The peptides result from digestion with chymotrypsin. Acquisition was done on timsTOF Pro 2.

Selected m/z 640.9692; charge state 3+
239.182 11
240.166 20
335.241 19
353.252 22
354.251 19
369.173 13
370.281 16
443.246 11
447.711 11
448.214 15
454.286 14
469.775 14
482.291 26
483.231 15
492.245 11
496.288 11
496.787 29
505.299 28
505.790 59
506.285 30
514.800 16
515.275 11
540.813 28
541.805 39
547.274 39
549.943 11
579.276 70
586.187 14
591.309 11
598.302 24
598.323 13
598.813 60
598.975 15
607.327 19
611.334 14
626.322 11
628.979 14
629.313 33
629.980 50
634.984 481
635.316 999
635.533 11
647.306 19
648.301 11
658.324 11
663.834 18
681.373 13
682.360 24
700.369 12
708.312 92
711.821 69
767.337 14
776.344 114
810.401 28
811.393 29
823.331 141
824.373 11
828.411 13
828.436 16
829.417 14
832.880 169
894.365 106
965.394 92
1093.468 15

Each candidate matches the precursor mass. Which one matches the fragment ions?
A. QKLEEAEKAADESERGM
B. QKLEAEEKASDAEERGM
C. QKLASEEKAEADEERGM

The answer is A, QKLEEAEKAADESERGM.

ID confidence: 99%
Peaks accounted for: y4 (492.245) | y5 (579.276) | y6 (708.312) | y7 (823.331) | y8 (894.365) | y9 (965.394) | y10 (1093.468) | y10^2 (547.274) | y12^2 (647.306) | y13^2 (711.821) | y14^2 (776.344) | y15^2 (832.880) | b7 (828.411) | b11^2 (607.327) | y14-18^2 (767.337) | y15-17^2 (824.373) | b5-17 (611.334) | b6-18 (681.373) | b6-17 (682.360) | b7-18 (810.401) | b7-17 (811.393) | b10-18^2 (540.813) | b11-18^2 (598.302) | b11-17^2 (598.813) | precursor-18^3 (634.984) | precursor-17^3 (635.316) | b7+i (829.417)